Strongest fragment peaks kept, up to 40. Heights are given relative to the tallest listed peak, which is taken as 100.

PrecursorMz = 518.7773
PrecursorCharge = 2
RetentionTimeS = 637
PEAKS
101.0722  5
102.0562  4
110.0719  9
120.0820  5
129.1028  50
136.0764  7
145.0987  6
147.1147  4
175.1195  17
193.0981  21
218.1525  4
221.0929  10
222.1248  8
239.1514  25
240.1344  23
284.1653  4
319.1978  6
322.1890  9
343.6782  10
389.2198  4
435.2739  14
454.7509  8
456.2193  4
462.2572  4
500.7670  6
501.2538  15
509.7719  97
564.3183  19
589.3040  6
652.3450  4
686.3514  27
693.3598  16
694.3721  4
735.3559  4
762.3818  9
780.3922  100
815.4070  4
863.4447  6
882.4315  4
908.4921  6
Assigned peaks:
y1 175.1195
y2 322.1890
y3 435.2739
y4 564.3183
y5 693.3598
y6 780.3922
y7 908.4921
y7(2+) 454.7509
y6-H2O 762.3818
b2-H2O 239.1514
b2-NH3 240.1344
a1 101.0722
p-H2O(2+) 509.7719
immonium E 102.0562
immonium F 120.0820
What it could be:
#1 QKSEELFR | 0.99
Chemical formula: C45H73N13O15
Mass error: +5.0 ppm
Backbone bonds with an ion: 7 of 7
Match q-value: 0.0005
Protein: Leucine dehydrogenase (DEACI_2530, A0A8S0WGR4)
Position in protein: 90-97
Taxon: Acididesulfobacillus acetoxydans
Specificity: one end was not made by the enzyme
Residues whose order the peaks leave open: none

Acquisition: organism=Acididesulfobacillus acetoxydans. Experimental condition: strain: DSM 29876; material: cells; medium: anoxic basal medium with glycerol and yeast extract; time: mid-exponential phase; treatment: nitrate as electron acceptor (20 mM nitrate). Protease for the digest: trypsin. Instrument: Orbitrap Exploris 480 (fragmentation by HCD).